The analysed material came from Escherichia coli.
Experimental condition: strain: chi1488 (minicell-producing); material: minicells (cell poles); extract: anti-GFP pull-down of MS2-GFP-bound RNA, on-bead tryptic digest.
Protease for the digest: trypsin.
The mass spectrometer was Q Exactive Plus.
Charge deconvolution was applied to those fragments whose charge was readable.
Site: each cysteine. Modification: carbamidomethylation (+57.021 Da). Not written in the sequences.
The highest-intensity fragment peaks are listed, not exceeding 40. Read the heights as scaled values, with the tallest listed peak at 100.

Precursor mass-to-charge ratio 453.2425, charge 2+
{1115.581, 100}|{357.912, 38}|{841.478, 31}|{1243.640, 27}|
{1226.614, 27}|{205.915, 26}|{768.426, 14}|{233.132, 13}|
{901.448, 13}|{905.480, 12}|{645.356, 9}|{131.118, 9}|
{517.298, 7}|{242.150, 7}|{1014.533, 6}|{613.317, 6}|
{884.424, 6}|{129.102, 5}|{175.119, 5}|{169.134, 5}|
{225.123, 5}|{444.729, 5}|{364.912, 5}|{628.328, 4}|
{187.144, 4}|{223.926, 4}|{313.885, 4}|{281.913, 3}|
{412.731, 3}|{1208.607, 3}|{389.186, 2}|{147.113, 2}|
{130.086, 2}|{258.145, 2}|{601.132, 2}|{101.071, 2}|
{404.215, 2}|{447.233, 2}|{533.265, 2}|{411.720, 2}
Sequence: M[+15.9949]LQLQEK
Match confidence: highly likely
Precursor error: +1.8 ppm; Bond coverage: 4 of 6; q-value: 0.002; Residues the ladder does not order: M1-L2, Q5-E6
Explained peaks:
  147.11 y1
  404.22 y3
  517.30 y4
  645.36 y5
  389.19 b3
  129.10 y1-H2O
  130.09 y1-NH3
  258.15 y2-H2O
  628.33 y5-NH3
  233.13 a2
  444.73 precursor-NH3^2
  905.48 precursor
  101.07 immonium Q